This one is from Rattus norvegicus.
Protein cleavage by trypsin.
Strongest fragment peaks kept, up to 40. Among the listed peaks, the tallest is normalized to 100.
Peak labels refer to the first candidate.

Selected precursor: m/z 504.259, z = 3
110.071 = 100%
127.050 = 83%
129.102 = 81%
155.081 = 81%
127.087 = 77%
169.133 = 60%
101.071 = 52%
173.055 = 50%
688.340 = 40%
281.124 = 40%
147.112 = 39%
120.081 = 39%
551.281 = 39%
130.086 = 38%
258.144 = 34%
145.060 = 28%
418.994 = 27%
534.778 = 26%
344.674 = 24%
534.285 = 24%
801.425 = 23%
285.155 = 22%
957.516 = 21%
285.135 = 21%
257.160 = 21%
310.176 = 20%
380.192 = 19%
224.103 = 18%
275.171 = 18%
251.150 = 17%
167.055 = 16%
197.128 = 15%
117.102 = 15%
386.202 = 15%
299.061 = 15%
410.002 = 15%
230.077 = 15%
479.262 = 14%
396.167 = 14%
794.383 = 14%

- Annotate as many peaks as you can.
  y1: 147.11
y2: 275.17
y4: 551.28
y5: 688.34
y5^2+: 344.67
y6: 801.43
y8: 957.52
y8^2+: 479.26
b2: 173.06
b3: 230.08
y1-H2O: 129.10
y1-NH3: 130.09
y2-H2O: 257.16
y2-NH3: 258.14
y3-H2O: 386.20
y9-H2O^2+: 534.29
y9-NH3^2+: 534.78
a2: 145.06
internal-GP-CO: 127.09
internal-GP: 155.08
internal-PV-CO: 169.13
internal-PV: 197.13
internal-IH: 251.15
internal-HF: 285.14
internal-VQG: 285.16
Q immonium: 101.07
H immonium: 110.07
F immonium: 120.08

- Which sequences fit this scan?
  GDGPVQGVIHFEQK (99%)

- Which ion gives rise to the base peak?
  The m/z 110.071 peak is H immonium, meaning the immonium ion of histidine.

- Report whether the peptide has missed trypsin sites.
  None present.

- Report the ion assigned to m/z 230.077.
  The ion b3 gives the peak at m/z 230.077; it corresponds to the first 3 residues (GDG), charge 1+.

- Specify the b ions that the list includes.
  b2 and b3.